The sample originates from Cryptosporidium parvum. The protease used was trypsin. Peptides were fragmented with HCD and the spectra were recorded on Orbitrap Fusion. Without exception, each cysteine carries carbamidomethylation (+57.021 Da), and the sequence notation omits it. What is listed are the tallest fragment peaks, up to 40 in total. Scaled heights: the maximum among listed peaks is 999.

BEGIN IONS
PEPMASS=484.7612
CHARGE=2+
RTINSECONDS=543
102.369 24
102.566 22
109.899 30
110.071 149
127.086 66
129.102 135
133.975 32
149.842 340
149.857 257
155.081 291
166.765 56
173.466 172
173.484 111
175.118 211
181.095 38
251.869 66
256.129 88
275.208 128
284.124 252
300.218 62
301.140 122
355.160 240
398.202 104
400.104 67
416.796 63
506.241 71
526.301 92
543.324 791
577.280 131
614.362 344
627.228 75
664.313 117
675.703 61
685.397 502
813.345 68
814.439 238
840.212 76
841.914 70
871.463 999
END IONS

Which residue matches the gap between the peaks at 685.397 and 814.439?
The peaks are 129.042 apart, matching glutamate (E) with residue mass 129.043.

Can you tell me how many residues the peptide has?
The peptide is 10 residues long.

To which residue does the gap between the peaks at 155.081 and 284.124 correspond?
The spacing of 129.043 matches glutamate (E), whose residue mass is 129.043.

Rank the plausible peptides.
PGEAAPGTIR
Confidence: very high, 99%

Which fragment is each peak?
[(175.12, "y1"), (543.32, "y5"), (614.36, "y6"), (685.40, "y7"), (814.44, "y8"), (871.46, "y9"), (155.08, "b2"), (284.12, "b3"), (355.16, "b4"), (526.30, "y5-NH3"), (127.09, "a2"), (256.13, "a3")]

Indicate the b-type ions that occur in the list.
b2, b3 and b4.

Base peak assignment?
The ion y9 accounts for m/z 871.463: the last 9 residues (GEAAPGTIR), charge 1+.